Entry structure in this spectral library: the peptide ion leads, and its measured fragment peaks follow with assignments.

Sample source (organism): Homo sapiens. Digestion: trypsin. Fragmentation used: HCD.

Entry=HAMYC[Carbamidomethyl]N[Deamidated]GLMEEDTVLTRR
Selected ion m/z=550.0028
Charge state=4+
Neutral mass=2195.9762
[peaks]
m/z: 104.0534 y: 12 ann: imm(M)
m/z: 110.0717 y: 13 ann: imm(H)
m/z: 116.0168 y: 18
m/z: 120.0810 y: 8
m/z: 133.0432 y: 17 ann: imm(C(cam))
m/z: 136.0759 y: 15 ann: imm(Y)
m/z: 169.0973 y: 6
m/z: 175.1192 y: 25 ann: y1
m/z: 178.0533 y: 6
m/z: 187.1080 y: 6
m/z: 209.1035 y: 12 ann: b2
m/z: 228.1346 y: 9
m/z: 240.1343 y: 14
m/z: 258.1447 y: 8
m/z: 260.0410 y: 12
m/z: 305.1605 y: 19
m/z: 322.1332 y: 8 ann: b3-H2O
m/z: 340.1440 y: 16 ann: b3
m/z: 373.2374 y: 18 ann: y6 2+
m/z: 387.1986 y: 17
m/z: 430.7515 y: 7 ann: y7 2+
m/z: 495.2723 y: 18 ann: y8 2+
m/z: 500.2845 y: 17
m/z: 503.2073 y: 25 ann: b4
m/z: 520.2341 y: 16
m/z: 532.2879 y: 10
m/z: 559.7939 y: 55 ann: y9 2+
m/z: 599.3522 y: 25
m/z: 625.3145 y: 100 ann: y10 2+
m/z: 663.2388 y: 9 ann: b5
m/z: 681.8566 y: 18 ann: y11 2+
m/z: 710.3662 y: 22 ann: y12 2+
m/z: 728.3946 y: 36
m/z: 744.8783 y: 9
m/z: 767.8809 y: 40 ann: y13 2+
m/z: 835.2874 y: 28 ann: b7
m/z: 841.4785 y: 15
m/z: 912.5174 y: 14
m/z: 948.3716 y: 8 ann: b8
m/z: 999.5483 y: 8
$$$$
Confidence: confident, 99%